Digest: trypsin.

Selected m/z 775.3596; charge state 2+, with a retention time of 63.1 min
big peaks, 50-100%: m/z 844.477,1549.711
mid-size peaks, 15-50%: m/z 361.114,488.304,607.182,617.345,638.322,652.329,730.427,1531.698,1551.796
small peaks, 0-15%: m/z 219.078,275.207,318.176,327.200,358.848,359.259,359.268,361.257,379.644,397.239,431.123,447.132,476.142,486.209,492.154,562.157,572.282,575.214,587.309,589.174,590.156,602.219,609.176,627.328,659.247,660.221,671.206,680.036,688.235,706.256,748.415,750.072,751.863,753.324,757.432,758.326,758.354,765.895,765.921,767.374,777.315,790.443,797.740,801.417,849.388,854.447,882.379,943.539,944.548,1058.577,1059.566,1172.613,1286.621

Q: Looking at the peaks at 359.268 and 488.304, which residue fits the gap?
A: They sit 129.036 apart, and that matches glutamate (E) (residue mass 129.043).

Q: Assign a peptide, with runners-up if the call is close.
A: MDMNN[+0.9840]VNIEEIVK
Probability: 0.99

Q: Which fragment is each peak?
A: parent+ at 1549.711, y7+ at 844.477, y5+ at 617.345, y11++ at 652.329, y6+ at 730.427, b5+ at 607.182, y4+ at 488.304, int(DMN) at 361.114, b5-NH3+ at 590.156, y11-NH3+ at 1286.621, b4+ at 492.154, y10+ at 1172.613, b6-H2O+ at 688.235, b6+ at 706.256, a2+ at 219.078, int(VNI) at 327.200, y9+ at 1058.577, y3+ at 359.268, y8+ at 943.539, int(DMNN[+0.9840]) at 476.142, b5-H2O+ at 589.174

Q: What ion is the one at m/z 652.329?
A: m/z 652.329, ion y11++, the last 11 residues (MNNVNIEEIVK), charge 2+.

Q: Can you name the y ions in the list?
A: y3, y4, y5, y6, y7, y8, y9, y10 and y11.